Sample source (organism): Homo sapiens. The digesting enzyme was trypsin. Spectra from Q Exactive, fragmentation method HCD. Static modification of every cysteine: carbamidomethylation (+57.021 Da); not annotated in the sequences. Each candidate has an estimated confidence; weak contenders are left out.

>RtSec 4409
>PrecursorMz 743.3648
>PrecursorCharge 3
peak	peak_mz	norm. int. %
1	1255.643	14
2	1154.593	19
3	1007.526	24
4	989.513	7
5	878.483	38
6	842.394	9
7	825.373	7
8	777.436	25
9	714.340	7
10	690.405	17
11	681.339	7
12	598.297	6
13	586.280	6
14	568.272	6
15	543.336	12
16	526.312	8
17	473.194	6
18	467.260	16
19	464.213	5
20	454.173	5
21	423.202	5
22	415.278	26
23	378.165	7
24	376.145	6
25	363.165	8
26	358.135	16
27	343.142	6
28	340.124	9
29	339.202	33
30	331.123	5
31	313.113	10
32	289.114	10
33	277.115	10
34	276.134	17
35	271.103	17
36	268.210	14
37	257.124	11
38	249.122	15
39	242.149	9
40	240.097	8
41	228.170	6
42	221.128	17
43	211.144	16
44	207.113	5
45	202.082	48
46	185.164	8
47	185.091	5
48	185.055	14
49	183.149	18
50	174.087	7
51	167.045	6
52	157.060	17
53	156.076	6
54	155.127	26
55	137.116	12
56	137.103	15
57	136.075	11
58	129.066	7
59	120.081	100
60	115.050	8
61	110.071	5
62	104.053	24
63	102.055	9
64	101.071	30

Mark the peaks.
101.07 Q immonium | 102.06 E immonium | 104.05 M immonium | 120.08 F immonium | 137.12 y1-18 | 155.13 y1 | 174.09 a2 | 183.15 int. PL-28 | 185.06 b2-17 | 185.09 int. SP | 202.08 b2 | 211.14 int. PL | 221.13 int. TF-28 | 242.15 int. LQ | 249.12 int. TF | 257.12 int. QQ | 268.21 y2 | 271.10 b3-18 | 276.13 int. FQ | 277.12 int. FE | 289.11 b3 | 339.20 int. PLQ | 358.14 b4-18 | 363.17 int. SFQ | 376.15 b4 | 378.17 int. TFE | 415.28 y3 | 423.20 int. FQF | 464.21 int. TSFQ | 467.26 int. PLQQ | 473.19 b5 | 526.31 y4-17 | 543.34 y4 | 568.27 b6-18 | 586.28 b6 | 598.30 int. PLQQM | 690.41 y5 | 714.34 b7 | 777.44 y6 | 825.37 b8-17 | 842.39 b8 | 878.48 y7 | 989.51 y8-18 | 1007.53 y8 | 1154.59 y9 | 1255.64 y10

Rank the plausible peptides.
SNSSPLQQMTFETSFQFLK[Label:13C(6)15N(2)] - secure

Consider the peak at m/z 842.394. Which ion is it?
That's b8 at m/z 842.394, in other words the first 8 residues (SNSSPLQQ), charge 1+.

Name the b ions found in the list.
b2, b3, b4, b5, b6, b7 and b8.